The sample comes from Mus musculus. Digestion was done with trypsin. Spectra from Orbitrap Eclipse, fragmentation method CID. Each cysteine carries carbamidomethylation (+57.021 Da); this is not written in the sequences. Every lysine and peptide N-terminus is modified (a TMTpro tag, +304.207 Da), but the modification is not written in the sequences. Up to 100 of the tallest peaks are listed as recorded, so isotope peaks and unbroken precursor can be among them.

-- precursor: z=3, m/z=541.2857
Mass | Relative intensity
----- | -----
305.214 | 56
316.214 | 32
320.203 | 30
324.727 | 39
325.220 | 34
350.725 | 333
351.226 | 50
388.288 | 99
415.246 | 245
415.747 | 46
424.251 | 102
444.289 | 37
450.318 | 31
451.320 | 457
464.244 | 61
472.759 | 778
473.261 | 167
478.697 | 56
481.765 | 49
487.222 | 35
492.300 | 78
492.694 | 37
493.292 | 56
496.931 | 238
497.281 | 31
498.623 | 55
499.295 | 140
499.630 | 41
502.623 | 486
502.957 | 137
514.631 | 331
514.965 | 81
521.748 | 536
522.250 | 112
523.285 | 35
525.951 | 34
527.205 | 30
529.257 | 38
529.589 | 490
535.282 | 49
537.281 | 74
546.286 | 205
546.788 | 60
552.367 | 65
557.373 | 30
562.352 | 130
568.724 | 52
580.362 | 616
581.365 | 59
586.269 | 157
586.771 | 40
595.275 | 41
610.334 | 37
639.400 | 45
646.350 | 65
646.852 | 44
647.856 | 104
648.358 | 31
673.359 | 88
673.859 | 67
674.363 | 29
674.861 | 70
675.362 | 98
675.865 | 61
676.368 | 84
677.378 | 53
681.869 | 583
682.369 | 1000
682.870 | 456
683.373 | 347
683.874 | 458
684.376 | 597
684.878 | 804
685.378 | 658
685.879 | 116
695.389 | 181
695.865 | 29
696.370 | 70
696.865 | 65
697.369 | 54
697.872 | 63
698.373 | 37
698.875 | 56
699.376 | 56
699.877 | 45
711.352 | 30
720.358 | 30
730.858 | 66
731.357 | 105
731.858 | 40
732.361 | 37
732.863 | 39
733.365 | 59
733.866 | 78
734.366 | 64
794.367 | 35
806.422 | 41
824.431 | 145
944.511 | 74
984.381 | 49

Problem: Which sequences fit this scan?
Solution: RIGS(ph)EDEK 0.99

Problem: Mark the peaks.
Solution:
305.21  tag ion
316.21  b3^2
350.73  b4-H3PO4^2
351.23  b4-H3PO4^2 iso1
415.25  b5-H3PO4^2
415.75  b5-H3PO4^2 iso1
451.32  y1
472.76  b6-H3PO4^2
473.26  b6-H3PO4^2 iso1
521.75  b6^2
522.25  b6^2 iso1
535.28  precursor-H2O^3
537.28  b7-H3PO4^2
557.37  b2-NH3
562.35  y2-H2O
580.36  y2
581.37  y2 iso1
586.27  b7^2
586.77  b7^2 iso1
677.38  y3-H2O
695.39  y3
806.42  y4-H2O
824.43  y4
944.51  b6-H3PO4

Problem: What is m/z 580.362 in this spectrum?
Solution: m/z 580.362 represents y2, namely the last 2 residues (EK), charge 1+.

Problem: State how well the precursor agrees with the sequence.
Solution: Calculated m/z 541.2863 implies an error of -1.0 ppm.